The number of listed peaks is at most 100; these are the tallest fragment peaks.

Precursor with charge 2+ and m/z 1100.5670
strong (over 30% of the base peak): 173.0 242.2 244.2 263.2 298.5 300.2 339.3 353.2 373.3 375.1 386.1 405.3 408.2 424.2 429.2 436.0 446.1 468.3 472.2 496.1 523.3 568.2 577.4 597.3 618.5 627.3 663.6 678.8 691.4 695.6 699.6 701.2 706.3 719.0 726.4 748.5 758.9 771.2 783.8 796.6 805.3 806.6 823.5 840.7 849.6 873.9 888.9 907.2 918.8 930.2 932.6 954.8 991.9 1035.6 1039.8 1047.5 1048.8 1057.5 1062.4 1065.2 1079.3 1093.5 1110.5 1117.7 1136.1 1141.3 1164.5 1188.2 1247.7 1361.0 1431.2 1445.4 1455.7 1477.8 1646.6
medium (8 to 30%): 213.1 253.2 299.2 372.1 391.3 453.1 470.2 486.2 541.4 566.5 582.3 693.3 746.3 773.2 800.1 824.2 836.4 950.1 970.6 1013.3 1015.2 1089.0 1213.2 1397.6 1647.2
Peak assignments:
- y3, 375.1
- y5, 577.4
- y6, 691.4
- y8, 932.6
- y9, 1047.5
- y11, 1247.7
- y12, 1361.0
- b2, 242.2
- b5-NH3, 582.3
Putative peptide: IQNENQLLSIDIQNAMDLK, probable, 90%
Mods: none
Calculated monoisotopic mass: 2199.1205 Da
Mass error: -0.5 ppm
Backbone bonds with an ion: 8 of 18
Species: Ruminiclostridium cellulolyticum
Order not shown by the fragments: I1-Q2, N3-L7, S9-I10, I12-Q13, A15-M16, D17-K19

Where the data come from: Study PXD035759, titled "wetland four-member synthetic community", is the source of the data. Experimental condition: organism: Ruminiclostridium cellulolyticum + Desulfovibrio vulgaris + Methanospirillum hungatei + Methanosaeta concilii; strain: H10 + Hildenborough + JF-1 + GP6; material: cells (quad-culture cell pellet); medium: modified VM medium with 10 g/L cellulose. Cleavage enzyme: trypsin. The fragmentation method was HCD, and the measurements were made on LTQ Orbitrap Elite. Fragments were measured at unit resolution, so match them within 0.5 m/z.